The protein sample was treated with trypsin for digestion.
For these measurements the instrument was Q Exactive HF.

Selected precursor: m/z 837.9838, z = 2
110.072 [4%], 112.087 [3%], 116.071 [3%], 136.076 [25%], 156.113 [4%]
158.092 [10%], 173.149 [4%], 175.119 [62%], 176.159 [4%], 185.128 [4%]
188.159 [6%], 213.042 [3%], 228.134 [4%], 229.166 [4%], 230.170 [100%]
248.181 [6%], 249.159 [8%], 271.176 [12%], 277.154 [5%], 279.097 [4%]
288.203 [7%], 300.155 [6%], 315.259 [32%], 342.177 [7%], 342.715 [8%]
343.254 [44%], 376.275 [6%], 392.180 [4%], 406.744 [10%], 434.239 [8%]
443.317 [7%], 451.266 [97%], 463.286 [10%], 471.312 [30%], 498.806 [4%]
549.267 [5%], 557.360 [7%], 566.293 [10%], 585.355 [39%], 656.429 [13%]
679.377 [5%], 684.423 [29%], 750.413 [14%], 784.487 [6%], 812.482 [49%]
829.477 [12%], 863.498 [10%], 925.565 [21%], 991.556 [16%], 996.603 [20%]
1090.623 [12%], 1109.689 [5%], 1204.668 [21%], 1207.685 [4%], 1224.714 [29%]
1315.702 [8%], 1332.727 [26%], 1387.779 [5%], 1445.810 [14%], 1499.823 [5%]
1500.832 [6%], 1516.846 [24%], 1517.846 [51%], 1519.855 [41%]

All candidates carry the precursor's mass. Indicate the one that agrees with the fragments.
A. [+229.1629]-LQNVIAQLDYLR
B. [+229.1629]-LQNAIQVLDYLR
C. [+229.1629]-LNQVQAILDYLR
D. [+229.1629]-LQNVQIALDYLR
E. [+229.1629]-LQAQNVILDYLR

Selected: D, [+229.1629]-LQNVQIALDYLR. Matched b and y ions per candidate: 17 for A, 15 for B, 17 for C, 21 for D and 13 for E.

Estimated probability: 99%
Fragment assignments: R-NH3 immonium at 112.09, Y immonium at 136.08, y1-NH3 at 158.09, y1 at 175.12, internal IA at 185.13, internal VQ at 228.13, intact tag at 230.17, internal YL-CO at 249.16, y2-NH3 at 271.18, internal YL at 277.15, internal DY at 279.10, y2 at 288.20, internal ALD at 300.16, a1 at 315.26, internal QNV at 342.18, b1 at 343.25, internal LDY at 392.18, y3-NH3 at 434.24, a2 at 443.32, y3 at 451.27, b2 at 471.31, y4-NH3 at 549.27, a3 at 557.36, y4 at 566.29, b3 at 585.36, a4 at 656.43, y5 at 679.38, b4 at 684.42, y6 at 750.41, a5 at 784.49, b5 at 812.48, precursor-NH3(2+) at 829.48, y7 at 863.50, b6 at 925.57, y8 at 991.56, b7 at 996.60, y9 at 1090.62, b8 at 1109.69, y10 at 1204.67, b9-NH3 at 1207.69, b9 at 1224.71, y11-NH3 at 1315.70, y11 at 1332.73, b10 at 1387.78